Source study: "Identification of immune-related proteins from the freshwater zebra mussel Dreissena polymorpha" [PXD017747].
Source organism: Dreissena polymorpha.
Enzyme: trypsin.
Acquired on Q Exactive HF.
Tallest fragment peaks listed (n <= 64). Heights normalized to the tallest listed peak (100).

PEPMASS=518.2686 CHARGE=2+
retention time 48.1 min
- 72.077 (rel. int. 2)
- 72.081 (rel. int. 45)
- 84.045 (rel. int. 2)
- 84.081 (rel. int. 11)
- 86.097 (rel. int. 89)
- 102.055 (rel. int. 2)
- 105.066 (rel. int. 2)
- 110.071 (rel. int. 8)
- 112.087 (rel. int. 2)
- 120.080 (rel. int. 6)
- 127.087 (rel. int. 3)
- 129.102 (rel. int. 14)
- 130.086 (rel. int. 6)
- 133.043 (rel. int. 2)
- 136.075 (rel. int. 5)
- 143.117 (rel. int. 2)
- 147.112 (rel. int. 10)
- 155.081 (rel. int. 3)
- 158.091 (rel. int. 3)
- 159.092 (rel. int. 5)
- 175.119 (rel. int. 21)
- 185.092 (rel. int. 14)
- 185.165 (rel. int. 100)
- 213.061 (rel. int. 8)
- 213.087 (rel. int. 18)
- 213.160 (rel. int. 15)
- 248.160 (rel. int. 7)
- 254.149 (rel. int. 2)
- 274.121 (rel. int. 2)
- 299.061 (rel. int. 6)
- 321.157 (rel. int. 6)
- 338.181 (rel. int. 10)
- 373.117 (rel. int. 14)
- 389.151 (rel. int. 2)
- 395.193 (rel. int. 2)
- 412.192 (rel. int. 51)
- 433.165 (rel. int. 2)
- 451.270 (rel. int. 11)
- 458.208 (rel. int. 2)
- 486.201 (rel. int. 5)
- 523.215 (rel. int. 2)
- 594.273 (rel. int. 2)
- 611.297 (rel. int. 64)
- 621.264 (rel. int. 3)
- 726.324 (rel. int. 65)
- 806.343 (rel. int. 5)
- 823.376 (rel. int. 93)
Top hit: VIPDC[+57.0215]LYR [near certain, 99%]
Chemical formula: C46H74N12O13S | Calculated mass: 1034.5219 Da | From protein: Uncharacterized protein (DPMN_165469, A0A9D4EVD6) | Taxon: Dreissena polymorpha | Observed mass: 1034.523 Da
Peak identities:
m/z 72.08: imm(V)
m/z 86.10: imm(L/I)
m/z 112.09: imm(R-NH3)
m/z 133.04: imm(C(cam))
m/z 136.08: imm(Y)
m/z 158.09: y1-NH3
m/z 175.12: y1
m/z 185.09: internal-PD-CO
m/z 185.17: a2
m/z 213.09: internal-PD
m/z 213.16: b2
m/z 274.12: internal-C[+57.0215]L
m/z 321.16: y2-NH3
m/z 338.18: y2
m/z 373.12: internal-PDC[+57.0215]
m/z 389.15: internal-DC[+57.0215]L
m/z 412.19: y6 2+
m/z 451.27: y3
m/z 486.20: internal-IPDC[+57.0215]
m/z 594.27: y4-NH3
m/z 611.30: y4
m/z 726.32: y5
m/z 806.34: y6-NH3
m/z 823.38: y6